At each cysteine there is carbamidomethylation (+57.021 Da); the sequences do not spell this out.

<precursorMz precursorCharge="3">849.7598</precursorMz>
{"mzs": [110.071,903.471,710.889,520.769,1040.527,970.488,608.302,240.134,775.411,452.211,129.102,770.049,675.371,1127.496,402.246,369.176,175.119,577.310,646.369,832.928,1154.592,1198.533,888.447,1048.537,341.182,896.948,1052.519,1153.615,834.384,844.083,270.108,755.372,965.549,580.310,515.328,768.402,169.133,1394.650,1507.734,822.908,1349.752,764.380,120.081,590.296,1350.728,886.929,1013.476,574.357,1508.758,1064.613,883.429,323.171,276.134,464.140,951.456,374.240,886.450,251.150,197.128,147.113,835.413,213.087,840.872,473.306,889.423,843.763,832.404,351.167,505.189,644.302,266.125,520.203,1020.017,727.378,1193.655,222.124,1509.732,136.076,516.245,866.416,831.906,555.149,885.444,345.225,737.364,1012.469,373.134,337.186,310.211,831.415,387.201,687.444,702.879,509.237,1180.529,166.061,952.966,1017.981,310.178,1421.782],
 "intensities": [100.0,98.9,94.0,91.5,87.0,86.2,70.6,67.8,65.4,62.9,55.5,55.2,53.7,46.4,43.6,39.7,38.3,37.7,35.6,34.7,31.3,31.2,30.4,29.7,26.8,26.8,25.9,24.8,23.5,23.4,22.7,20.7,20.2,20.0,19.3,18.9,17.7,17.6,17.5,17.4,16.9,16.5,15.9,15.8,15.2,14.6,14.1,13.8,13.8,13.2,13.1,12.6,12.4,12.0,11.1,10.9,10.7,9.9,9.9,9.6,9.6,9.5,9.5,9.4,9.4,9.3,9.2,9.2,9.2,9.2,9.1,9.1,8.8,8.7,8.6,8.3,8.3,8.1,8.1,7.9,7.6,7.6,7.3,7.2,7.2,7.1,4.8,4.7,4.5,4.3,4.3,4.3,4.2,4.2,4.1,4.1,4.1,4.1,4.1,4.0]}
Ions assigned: 175.119 y1, 345.225 y3, 402.246 y4, 515.328 y5, 646.369 y6, 775.411 y7, 903.471 y8, 1040.527 y9, 520.769 y9²⁺, 1153.615 y10, 577.310 y10²⁺, 1349.752 y12, 675.371 y12²⁺, 710.889 y13²⁺, 768.402 y14²⁺, 832.928 y15²⁺, 896.948 y16²⁺, 970.488 y17²⁺, 1020.017 y18²⁺, 1048.537 y19²⁺, 770.049 y21³⁺, 240.134 b2, 337.186 b3, 452.211 b4, 509.237 b5, 608.302 b6, 755.372 b7, 883.429 b8, 1012.469 b9, 1127.496 b10, 1198.533 b11, 1394.650 b13, 1507.734 b14, 822.908 b15²⁺, 886.929 b16²⁺, 951.456 b17²⁺, 886.450 y8-NH3, 888.447 y16-NH3²⁺, 222.124 b2-H2O, 590.296 b6-H2O, 737.364 b7-H2O, 866.416 b8-NH3, 1180.529 b11-H2O, 580.310 a6, 727.378 a7, 843.763 p-H2O³⁺, 844.083 p-NH3³⁺, 169.133 internal PV-CO, 197.128 internal PV, 213.087 internal PD, 251.150 internal IH, 266.125 internal HQ, 270.108 internal PDG, 276.134 internal FQ, 310.211 internal PVI, 341.182 internal KPD, 369.176 internal PDGV, 373.134 internal QED, 516.245 internal PDGVF, 520.203 internal FQED, 644.302 internal PDGVFQ, 110.071 imm. H, 120.081 imm. F
Sequence: [Gln->pyro-Glu]-QKPDGVFQEDAPVIHQEMIGGLR
ID confidence: 99%
Modified residues: cyclisation to pyroglutamate on the N-terminus
Calculated mass: 2546.2588 Da
Precursor mass error: -0.5 ppm
Matched intensity: 81%
Backbone bonds with an ion: 19 of 22
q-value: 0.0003
Taxon: Homo sapiens
Observed mass: 2546.258 Da

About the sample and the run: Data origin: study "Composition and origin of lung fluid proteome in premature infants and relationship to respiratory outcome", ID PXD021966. Material from Homo sapiens was analysed. Sample details: material: blood plasma; clinical group: intubated premature infant with lung injury. The proteins were cleaved with trypsin. Spectra from Q Exactive, fragmentation method HCD.